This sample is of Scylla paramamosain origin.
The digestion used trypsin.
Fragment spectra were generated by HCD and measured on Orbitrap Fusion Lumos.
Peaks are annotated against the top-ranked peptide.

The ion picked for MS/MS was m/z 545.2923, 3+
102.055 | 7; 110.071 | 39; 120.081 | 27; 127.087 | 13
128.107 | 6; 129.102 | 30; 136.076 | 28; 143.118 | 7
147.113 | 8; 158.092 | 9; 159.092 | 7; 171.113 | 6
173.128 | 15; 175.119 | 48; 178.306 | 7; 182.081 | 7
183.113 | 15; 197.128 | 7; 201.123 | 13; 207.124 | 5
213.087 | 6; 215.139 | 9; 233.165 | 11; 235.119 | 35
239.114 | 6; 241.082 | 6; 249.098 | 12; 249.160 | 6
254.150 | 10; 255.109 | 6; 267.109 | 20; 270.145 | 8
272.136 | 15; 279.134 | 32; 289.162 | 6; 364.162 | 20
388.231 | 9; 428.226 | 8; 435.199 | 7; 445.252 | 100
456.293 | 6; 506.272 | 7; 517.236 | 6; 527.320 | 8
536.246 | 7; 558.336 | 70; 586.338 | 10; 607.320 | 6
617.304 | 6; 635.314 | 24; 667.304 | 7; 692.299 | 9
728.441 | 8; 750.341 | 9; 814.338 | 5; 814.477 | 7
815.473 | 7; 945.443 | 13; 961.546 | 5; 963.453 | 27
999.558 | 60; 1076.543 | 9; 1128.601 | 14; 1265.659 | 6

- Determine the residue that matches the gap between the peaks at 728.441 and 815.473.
  The difference is 87.032, which corresponds to serine (S), residue mass 87.032.

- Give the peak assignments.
  175.119 (y1 +R) | 289.162 (y2 +N) | 388.231 (y3 +V) | 445.252 (y4 +G) | 558.336 (y5 +I) | 728.441 (y7 +GI) | 815.473 (y8 +S) | 999.558 (y10 +PS) | 1128.601 (y11 +E) | 1265.659 (y12 +H) | 201.123 (b2 +VT) | 506.272 (b5 +APH) | 635.314 (b6 +E) | 963.453 (b10) | 1076.543 (b11 +I) | 158.092 (y1-NH3) | 272.136 (y2-NH3) | 428.226 (y4-NH3) | 183.113 (b2-H2O) | 254.150 (b3-H2O) | 617.304 (b6-H2O) | 945.443 (b10-H2O) | 173.128 (a2) | 607.320 (a6) | 143.118 (int GI-CO) | 171.113 (int GI) | 207.124 (int PH-CO) | 235.119 (int PH) | 239.114 (int HE-CO) | 249.098 (int HE-H2O) | 267.109 (int HE) | 270.145 (int TAP) | 364.162 (int PHE) | 435.199 (int APHE) | 102.055 (immonium E) | 110.071 (immonium H)

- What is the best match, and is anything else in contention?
    VTAPHEPSSGIIGVNR | high